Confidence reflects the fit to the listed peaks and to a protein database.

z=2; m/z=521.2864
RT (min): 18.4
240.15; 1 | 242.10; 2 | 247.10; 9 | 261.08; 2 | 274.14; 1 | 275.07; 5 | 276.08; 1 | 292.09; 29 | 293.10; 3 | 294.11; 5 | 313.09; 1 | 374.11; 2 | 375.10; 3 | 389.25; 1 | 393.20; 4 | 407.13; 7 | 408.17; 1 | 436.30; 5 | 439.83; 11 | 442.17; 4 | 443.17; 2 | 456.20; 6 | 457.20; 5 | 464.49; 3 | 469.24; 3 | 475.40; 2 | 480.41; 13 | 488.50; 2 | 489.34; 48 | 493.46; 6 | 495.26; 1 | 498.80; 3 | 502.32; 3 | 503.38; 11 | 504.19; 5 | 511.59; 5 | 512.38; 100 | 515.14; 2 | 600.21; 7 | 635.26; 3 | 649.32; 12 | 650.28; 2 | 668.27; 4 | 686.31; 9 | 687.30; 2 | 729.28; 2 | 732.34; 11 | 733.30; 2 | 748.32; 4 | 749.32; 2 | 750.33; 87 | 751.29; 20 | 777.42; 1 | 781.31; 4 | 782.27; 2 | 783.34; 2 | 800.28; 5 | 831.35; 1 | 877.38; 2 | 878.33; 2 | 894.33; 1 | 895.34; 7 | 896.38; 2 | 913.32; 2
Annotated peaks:
y2 +M(+15.99)K 294.11
y3 +I 407.13
y5 +EI 649.32
y6 +T 750.33
y7^2 +K 439.83
b2 +YK 292.09
b3 +T 393.20
b5 +EI 635.26
b6 +I 748.32
b7 +M(+15.99) 895.34
y6-H2O 732.34
b2-NH3 275.07
b3-H2O 375.10
prec-H2O^2 512.38
y3 M+1 408.17
y5 M+1 650.28
b6 M+1 749.32
y6 M+1 751.29
b7 M+1 896.38
Peptide candidates:
* YKTEIIM(+15.99)K: almost certain, 99%
Mods: oxidation on M7
Molecular formula: C47H80N10O14S
Calculated mass: 1040.5576 Da
Error: +0.6 ppm
Matched intensity: 61%
Bonds covered: 6 of 7
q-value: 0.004
Peptide ends: one end was not made by the enzyme
Residues the ladder does not order: E4-I5

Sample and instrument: Recorded with CID fragmentation (instrument: Orbitrap Fusion ETD). Expect fragment mass errors of up to 0.5 m/z. The peptides are synthetic standards.